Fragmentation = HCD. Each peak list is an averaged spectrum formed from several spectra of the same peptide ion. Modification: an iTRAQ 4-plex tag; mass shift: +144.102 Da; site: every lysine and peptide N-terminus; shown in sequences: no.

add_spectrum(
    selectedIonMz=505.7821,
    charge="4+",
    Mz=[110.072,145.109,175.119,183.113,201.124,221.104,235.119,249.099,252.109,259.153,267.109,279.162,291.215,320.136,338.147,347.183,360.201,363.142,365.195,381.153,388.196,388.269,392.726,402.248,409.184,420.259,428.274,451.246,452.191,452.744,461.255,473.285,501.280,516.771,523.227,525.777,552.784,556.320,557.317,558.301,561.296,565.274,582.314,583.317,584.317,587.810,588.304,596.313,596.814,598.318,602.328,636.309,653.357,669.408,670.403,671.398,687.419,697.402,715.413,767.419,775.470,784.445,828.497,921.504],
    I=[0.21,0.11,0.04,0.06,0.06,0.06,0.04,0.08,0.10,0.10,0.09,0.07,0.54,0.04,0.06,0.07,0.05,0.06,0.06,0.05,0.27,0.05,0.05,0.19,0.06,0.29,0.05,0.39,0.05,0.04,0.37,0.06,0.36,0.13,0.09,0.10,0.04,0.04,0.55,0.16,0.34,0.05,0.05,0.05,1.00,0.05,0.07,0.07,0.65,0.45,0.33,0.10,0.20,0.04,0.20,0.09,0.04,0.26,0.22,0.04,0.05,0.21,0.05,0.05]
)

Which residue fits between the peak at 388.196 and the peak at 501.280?
It works out to 113.084, which fits leucine or isoleucine (L/I) (residue mass 113.084).

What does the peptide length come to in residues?
15 residues in total.

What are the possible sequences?
  NELTLLAAEHNIHEK: confident, 99%

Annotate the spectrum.
110.07	immonium H
145.11	cleaved tag
249.10	EH-18 internal
252.11	HN internal
259.15	b1
267.11	EH internal
279.16	y3^2+
291.22	y1
320.14	AEH-18 internal
338.15	AEH internal
360.20	a2
363.14	EHN-18 internal
365.20	HNI internal
381.15	EHN internal
388.20	b2
392.73	y5^2+
402.25	y2-18
409.18	AAEH internal
420.26	y2
452.19	AEHN internal
452.74	y6-17^2+
461.26	y6^2+
473.29	a3
501.28	b3
516.77	y7-18^2+
525.78	y7^2+
552.78	y8-17^2+
557.32	y3
561.30	y8^2+
584.32	b4-18
587.81	y9-18^2+
588.30	y9-17^2+
596.81	y9^2+
602.33	b4
653.36	y10^2+
670.40	y4
671.40	y4 isotope
687.42	a5
697.40	b5-18
715.41	b5
767.42	y5-17
784.45	y5
828.50	b6
921.50	y6